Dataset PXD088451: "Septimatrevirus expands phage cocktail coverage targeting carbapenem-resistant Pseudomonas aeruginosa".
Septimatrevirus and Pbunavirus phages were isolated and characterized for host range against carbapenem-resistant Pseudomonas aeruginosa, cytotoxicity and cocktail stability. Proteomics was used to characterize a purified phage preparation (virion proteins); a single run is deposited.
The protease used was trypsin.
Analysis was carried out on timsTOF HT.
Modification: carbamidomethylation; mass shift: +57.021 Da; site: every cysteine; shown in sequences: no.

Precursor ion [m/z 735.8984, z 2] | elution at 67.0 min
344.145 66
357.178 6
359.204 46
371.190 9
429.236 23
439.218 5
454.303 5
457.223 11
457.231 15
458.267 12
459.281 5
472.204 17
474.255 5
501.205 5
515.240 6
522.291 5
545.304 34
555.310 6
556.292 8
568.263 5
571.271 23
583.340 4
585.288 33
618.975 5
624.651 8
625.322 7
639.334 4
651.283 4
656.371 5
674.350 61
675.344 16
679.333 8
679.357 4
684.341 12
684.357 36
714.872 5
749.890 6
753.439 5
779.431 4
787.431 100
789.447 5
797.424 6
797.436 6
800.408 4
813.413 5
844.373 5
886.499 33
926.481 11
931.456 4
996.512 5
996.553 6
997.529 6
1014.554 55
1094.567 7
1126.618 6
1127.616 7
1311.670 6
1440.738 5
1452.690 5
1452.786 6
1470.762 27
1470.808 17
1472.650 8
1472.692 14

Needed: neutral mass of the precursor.
1469.782 Da, where the mass equals 2 times (m/z − 1.00728).

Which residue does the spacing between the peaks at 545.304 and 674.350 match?
The residue matching the gap of 129.046 is glutamate (E), residue mass 129.043.

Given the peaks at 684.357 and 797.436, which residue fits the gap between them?
A difference of 113.079 is observed; it matches leucine or isoleucine (L/I), residue mass 113.084.

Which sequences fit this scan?
IDDIQVLESVPSR
Assignment confidence: 99%

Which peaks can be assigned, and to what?
344.145 b3 | 357.178 internal DIQ | 359.204 y3 | 371.190 internal SVPS | 429.236 a4 | 439.218 b4-H2O | 454.303 internal IQVL | 457.231 b4 | 458.267 y4 | 472.204 internal DDIQ | 545.304 y5 | 568.263 b5-NH3 | 585.288 b5 | 674.350 y6 | 679.357 y12^2 | 684.357 b6 | 779.431 b7-H2O | 787.431 y7 | 797.436 b7 | 886.499 y8 | 926.481 b8 | 996.553 y9-H2O | 997.529 y9-NH3 | 1014.554 y9 | 1094.567 b10-H2O

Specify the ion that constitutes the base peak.
That peak, m/z 787.431, is y7: the last 7 residues (LESVPSR), charge 1+.

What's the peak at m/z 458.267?
m/z 458.267 is labelled y4, which refers to the last 4 residues (VPSR), charge 1+.

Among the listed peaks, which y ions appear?
y3, y4, y5, y6, y7, y8, y9 and y12.

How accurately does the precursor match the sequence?
The theoretical value, m/z 735.8936, yields a relative error of +6.6 ppm.